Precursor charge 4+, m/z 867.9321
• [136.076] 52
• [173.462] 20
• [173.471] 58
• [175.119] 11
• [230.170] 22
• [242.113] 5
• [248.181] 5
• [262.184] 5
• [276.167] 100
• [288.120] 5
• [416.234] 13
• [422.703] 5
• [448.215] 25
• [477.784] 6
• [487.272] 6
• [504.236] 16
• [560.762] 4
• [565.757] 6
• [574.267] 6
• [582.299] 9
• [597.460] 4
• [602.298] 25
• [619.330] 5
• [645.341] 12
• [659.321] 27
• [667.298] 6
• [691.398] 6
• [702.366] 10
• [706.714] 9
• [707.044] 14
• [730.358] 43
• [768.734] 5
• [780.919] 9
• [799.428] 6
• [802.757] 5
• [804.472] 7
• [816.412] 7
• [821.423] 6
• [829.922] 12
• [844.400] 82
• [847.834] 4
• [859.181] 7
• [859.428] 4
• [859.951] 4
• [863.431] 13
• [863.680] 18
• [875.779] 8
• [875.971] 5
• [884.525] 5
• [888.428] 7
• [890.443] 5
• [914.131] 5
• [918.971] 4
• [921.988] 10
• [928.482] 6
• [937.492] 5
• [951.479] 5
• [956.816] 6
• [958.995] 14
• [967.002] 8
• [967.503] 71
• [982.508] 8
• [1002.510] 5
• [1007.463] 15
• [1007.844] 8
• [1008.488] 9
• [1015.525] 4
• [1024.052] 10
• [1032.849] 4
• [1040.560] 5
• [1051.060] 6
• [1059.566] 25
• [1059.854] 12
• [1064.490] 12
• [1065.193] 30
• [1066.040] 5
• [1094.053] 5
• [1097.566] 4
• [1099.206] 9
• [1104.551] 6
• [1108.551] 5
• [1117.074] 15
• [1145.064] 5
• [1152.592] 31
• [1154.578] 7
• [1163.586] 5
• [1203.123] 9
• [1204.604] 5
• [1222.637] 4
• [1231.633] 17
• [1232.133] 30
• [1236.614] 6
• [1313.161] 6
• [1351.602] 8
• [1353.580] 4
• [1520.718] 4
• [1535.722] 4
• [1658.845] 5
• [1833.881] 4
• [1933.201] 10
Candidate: [+229.1629]-ADADGANYGTADALPSK[+229.1629]NDENK[+229.1629]DGDTR - 99%
Modified residues: a TMT 6/10/11-plex tag on the N-terminus, a TMT 6/10/11-plex tag on K17 and a TMT 6/10/11-plex tag on K22; Chemical formula: C135[13C]12H233N38[15N]3O55; Precursor mass error: -0.5 ppm; Intensity explained: 67%; Protein match: Uncharacterized protein (CTHT_0006390, G0RYE3); Residues whose order the peaks leave open: A1-D2, S16-D19, E20-D23, G24-D25
Matched peaks: 175.119 y1 | 276.167 y2 | 448.215 y4 | 1163.586 y8 | 582.299 y8 2+ | 918.971 y12 2+ | 967.503 y13 2+ | 645.341 y13 3+ | 1024.052 y14 2+ | 1059.566 y15 2+ | 706.714 y15 3+ | 1117.074 y16 2+ | 1152.592 y17 2+ | 768.734 y17 3+ | 1203.123 y18 2+ | 1231.633 y19 2+ | 821.423 y19 3+ | 1313.161 y20 2+ | 875.779 y20 3+ | 416.234 b2 | 487.272 b3 | 602.298 b4 | 659.321 b5 | 730.358 b6 | 844.400 b7 | 1007.463 b8 | 1064.490 b9 | 1351.602 b12 | 1535.722 b14 | 1007.844 b23 3+ | 1065.193 b25 3+ | 958.995 y13-NH3 2+ | 1015.525 y14-NH3 2+ | 1051.060 y15-NH3 2+ | 1222.637 y19-H2O 2+ | 1145.064 b19-NH3 2+ | 702.366 a6 | 863.431 precursor-H2O 4+ | 863.680 precursor-NH3 4+ | 288.120 int TAD | 136.076 imm(Y) | 230.170 cleaved tag | 707.044 y15 3+ isotope | 1232.133 y19 2+ isotope

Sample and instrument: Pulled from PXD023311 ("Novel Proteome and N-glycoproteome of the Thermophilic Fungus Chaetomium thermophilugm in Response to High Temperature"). Sample: Thermochaetoides thermophila. Recorded for this sample: strain: CGMCC 3.17990; material: mycelium; medium: CCM medium; time: 3 days growth; temperature: 30, 50 and 55 °C mixed in one TMT set; fraction: 2. The protein sample was treated with trypsin for digestion. Acquisition: HCD on Q Exactive Plus.